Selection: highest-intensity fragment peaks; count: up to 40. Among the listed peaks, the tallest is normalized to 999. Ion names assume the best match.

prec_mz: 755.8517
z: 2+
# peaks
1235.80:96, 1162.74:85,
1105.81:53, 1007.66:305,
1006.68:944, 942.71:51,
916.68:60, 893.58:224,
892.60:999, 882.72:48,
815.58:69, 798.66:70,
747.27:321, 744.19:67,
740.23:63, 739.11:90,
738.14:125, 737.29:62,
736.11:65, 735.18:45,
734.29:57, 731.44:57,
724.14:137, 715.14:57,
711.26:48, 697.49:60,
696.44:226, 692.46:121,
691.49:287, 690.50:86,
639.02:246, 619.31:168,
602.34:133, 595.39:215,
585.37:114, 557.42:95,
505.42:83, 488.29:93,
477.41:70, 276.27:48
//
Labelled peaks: 276.27: y2 | 477.41: a5 | 488.29: b5-NH3 | 505.42: b5 | 595.39: y5 | 602.34: b6-NH3 | 619.31: b6 | 639.02: y12^2 | 696.44: y6 | 697.49: y6 M+1 | 747.27: precursor-H2O^2 | 798.66: b8-NH3 | 815.58: b8 | 892.60: y8 | 893.58: y8 M+1 | 916.68: b9 | 1006.68: y9 | 1007.66: y9 M+1 | 1105.81: y10 | 1162.74: y11 | 1235.80: b12
Proposed peptide: YANGVNPVTGM(ox)DTR
Match confidence: firm, 99%
Mods: oxidation on M11; Molecular formula: C62H99N19O23S; Theoretical neutral mass: 1509.6882 Da; Error: +0.4 ppm; Backbone bonds with an ion: 8 of 13; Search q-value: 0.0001; Order taken from the database: Y1-A2, P7-V8, G10-D12, T13-R14

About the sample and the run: The sample was taken from Selaginella moellendorffii. Digestion was done with trypsin. Mass spectrometer: Orbitrap Fusion Lumos. Fragment masses are of low resolution, good to about 0.5 m/z.